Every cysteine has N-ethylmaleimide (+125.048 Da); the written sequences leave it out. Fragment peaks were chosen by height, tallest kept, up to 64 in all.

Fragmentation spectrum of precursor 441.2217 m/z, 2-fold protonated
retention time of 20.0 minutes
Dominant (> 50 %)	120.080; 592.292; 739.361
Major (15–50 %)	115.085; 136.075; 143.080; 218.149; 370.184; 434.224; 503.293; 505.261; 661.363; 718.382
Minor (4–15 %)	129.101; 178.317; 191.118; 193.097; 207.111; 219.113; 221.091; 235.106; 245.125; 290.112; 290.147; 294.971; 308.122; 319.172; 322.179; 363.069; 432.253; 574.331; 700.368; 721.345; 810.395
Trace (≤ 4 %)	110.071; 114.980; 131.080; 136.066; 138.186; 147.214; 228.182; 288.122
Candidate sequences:
  AAFSASEAK, very high
Chemical formula: C38H60N10O14
Precursor error: -0.2 ppm
Intensity explained: 68%
Assigned peaks: 592.292 -> y6, 739.361 -> y7, 120.080 -> immonium F, 115.085 -> a2, 505.261 -> y5, 370.184 -> y7++, 143.080 -> b2, 218.149 -> y2, 434.224 -> y4, 810.395 -> y8, 235.106 -> internal-FS, 207.111 -> internal-FS-CO, 721.345 -> y7-H2O, 290.147 -> b3, 191.118 -> internal-AF-CO, 219.113 -> internal-AF, 129.101 -> y1-H2O
Probable co-eluting peptide: YGSAAISGR (2+, m/z 441.23): 221.091 -> b2, 308.122 -> b3, 319.172 -> y3, 432.253 -> y4, 503.293 -> y5, 574.331 -> y6, 661.363 -> y7, 718.382 -> y8

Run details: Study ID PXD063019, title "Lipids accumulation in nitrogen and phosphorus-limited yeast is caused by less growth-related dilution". Species listed for the study: Yarrowia lipolytica and Rhodotorula toruloides. Conditions of this sample: strain: IFO0880; material: cells; method: label-free data-dependent acquisition, Orbitrap Fusion Lumos. The protease used was trypsin. These are HCD spectra.